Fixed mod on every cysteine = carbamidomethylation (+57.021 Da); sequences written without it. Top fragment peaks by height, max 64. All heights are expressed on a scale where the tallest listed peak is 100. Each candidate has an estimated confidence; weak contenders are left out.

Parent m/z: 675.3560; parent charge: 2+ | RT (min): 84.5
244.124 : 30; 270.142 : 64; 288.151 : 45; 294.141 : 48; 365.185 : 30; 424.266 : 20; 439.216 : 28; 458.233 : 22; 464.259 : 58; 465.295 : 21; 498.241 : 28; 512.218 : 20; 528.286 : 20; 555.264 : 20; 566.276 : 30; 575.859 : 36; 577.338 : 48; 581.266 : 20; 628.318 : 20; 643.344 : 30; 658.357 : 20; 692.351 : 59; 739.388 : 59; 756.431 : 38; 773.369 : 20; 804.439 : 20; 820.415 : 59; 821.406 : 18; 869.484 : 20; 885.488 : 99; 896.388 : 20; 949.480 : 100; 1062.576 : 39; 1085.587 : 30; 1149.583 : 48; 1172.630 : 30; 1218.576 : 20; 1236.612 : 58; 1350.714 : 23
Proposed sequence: LSSLEQDLVAM(ox)K (prob. 0.99)
Modifications: oxidation on M11
Elemental formula: C57H100N14O21S
Calculated mass: 1348.6908 Da
Mass error: +4.9 ppm
Backbone bonds with an ion: 9 of 11
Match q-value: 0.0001
Stretches of unproven order: A10-K12
Fragment annotation:
270.142 b(3)-H2O+
288.151 b(3)+
365.185 y(3)+
464.259 y(4)+
577.338 y(5)+
692.351 y(6)+
773.369 b(7)+
820.415 y(7)+
949.480 y(8)+
1085.587 y(10)-CH4SO+
1149.583 y(10)+
1236.612 y(11)+

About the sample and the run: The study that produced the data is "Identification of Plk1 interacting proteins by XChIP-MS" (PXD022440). The sample was sourced from Xenopus laevis. The study asks which chromatin-bound and nuclear proteins interact with Polo-like kinase 1 during unperturbed DNA replication in Xenopus egg extracts. Sperm nuclei replicated in extract for 15 or 60 minutes were cross-linked, their chromatin was sheared, and it was immunoprecipitated with anti-Plk1 or pre-immune control serum before shotgun proteomics. Experimental condition: material: chromatin immunoprecipitate from sperm nuclei replicated in egg extract; extract: formaldehyde cross-linked chromatin immunoprecipitation, in-gel tryptic digest. Peptides were generated by digestion with trypsin. Spectra from TripleTOF 4600.